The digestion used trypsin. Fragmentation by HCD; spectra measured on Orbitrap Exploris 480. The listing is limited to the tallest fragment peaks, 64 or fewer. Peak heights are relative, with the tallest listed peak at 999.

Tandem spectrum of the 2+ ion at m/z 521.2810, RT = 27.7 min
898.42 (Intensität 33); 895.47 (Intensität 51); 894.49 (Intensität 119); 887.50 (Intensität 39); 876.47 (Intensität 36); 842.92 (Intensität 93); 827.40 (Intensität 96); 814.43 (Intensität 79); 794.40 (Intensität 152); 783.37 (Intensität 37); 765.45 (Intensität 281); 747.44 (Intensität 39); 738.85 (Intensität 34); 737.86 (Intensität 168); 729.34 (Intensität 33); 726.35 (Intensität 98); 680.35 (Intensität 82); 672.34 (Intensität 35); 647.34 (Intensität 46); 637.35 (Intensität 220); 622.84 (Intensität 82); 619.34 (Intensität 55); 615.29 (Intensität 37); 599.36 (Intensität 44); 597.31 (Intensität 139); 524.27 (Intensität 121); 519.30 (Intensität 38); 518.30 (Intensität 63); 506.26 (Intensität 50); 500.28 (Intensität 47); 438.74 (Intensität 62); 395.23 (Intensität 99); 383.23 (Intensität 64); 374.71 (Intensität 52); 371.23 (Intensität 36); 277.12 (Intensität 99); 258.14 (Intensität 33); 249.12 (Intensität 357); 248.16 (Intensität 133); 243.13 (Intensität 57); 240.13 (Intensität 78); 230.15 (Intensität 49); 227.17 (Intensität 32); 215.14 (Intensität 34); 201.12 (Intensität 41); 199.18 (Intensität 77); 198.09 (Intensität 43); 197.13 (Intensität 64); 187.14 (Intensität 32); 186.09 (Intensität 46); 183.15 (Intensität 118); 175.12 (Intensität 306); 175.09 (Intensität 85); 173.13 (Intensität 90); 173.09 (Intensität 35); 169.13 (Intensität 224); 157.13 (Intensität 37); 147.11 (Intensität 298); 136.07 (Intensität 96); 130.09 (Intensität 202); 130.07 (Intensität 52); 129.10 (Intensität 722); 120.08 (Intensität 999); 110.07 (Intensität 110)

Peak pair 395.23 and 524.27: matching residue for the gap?
The gap amounts to 129.04; the matching residue is glutamate (E) at residue mass 129.04.

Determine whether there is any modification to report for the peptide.
No modifications to list.

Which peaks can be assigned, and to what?
120.08 imm F; 129.10 y1-H2O; 249.12 a2; 147.11 y1; 765.45 y6; 637.35 y5; 130.09 y1-NH3; 794.40 b6; 248.16 y2; 524.27 y4; 894.49 y7; 395.23 y3; 277.12 b2; 240.13 internal-EK-H2O; 383.23 y6 2+; 518.30 b4; 438.74 y7-H2O 2+; 243.13 internal-LE; 619.34 y5-H2O; 374.71 y6-NH3 2+; 506.26 y4-H2O; 230.15 y2-H2O; 500.28 b4-H2O; 647.34 b5; 747.44 y6-H2O; 876.47 y7-H2O; 371.23 internal-EKL; 215.14 internal-LE-CO; 258.14 internal-EK

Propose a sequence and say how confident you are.
  FEKLEFTK (99%)

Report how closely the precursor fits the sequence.
From the calculated m/z, 521.2844, an error of -6.5 ppm follows.

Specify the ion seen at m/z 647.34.
The signal at m/z 647.34 is annotated b5: the first 5 residues (FEKLE), charge 1+.